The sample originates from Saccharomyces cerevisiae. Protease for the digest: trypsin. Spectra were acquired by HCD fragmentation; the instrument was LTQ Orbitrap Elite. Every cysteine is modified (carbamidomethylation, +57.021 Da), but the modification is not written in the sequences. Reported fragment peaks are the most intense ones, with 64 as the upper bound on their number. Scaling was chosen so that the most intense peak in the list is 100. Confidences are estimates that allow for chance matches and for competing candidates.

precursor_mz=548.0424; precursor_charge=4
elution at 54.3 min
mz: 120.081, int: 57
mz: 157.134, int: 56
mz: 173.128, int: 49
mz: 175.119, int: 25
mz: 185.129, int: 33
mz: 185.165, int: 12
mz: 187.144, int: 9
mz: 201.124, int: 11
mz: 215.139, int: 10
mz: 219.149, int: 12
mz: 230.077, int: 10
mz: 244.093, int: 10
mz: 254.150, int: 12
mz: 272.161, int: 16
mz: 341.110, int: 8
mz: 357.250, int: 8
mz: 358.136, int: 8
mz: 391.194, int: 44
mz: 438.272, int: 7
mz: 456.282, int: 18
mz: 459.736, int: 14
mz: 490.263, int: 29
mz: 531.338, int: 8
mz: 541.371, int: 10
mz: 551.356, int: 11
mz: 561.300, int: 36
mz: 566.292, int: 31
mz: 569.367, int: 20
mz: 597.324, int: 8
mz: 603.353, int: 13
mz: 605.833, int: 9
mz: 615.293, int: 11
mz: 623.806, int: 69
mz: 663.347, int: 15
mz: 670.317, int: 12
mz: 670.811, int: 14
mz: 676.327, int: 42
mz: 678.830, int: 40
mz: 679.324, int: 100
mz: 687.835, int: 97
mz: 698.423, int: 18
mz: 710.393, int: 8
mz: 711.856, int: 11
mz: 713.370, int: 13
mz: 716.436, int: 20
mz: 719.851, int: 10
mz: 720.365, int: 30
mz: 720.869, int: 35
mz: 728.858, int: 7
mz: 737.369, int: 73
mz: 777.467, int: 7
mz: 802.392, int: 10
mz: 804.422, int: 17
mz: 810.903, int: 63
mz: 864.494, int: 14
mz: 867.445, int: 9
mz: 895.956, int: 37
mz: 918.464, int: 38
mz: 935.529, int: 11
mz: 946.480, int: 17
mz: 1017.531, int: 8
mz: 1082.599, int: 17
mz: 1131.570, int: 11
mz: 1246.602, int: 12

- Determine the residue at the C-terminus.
  The residue is arginine (R).

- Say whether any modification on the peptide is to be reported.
  No, none to report.

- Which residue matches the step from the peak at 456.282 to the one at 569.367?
  It works out to 113.085, which fits leucine or isoleucine (L/I) (residue mass 113.084).

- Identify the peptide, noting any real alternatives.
  1. ALLTGLFVQDNVNKDAVTDR (0.99)

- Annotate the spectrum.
  imm(F) = 120.081; a2 = 157.134; VT-CO internal = 173.128; y1 = 175.119; b2 = 185.129; LT-CO internal = 187.144; VT internal = 201.124; LT internal = 215.139; DN internal = 230.077; QD internal = 244.093; LTG-H2O internal = 254.150; LTG internal = 272.161; QDN internal = 358.136; y3 = 391.194; b5-H2O = 438.272; b5 = 456.282; y8++ = 459.736; y4 = 490.263; a6 = 541.371; b6-H2O = 551.356; y5 = 561.300; y10++ = 566.292; b6 = 569.367; y11-NH3++ = 615.293; y11++ = 623.806; y6 = 676.327; y12-H2O++ = 678.830; y12-NH3++ = 679.324; y12++ = 687.835; b7-H2O = 698.423; b7 = 716.436; y13-NH3++ = 728.858; y13++ = 737.369; y14-NH3++ = 802.392; y7 = 804.422; y14++ = 810.903; y15++ = 867.445; y16++ = 895.956; y8 = 918.464; y17++ = 946.480; y9 = 1017.531; y10 = 1131.570; y11 = 1246.602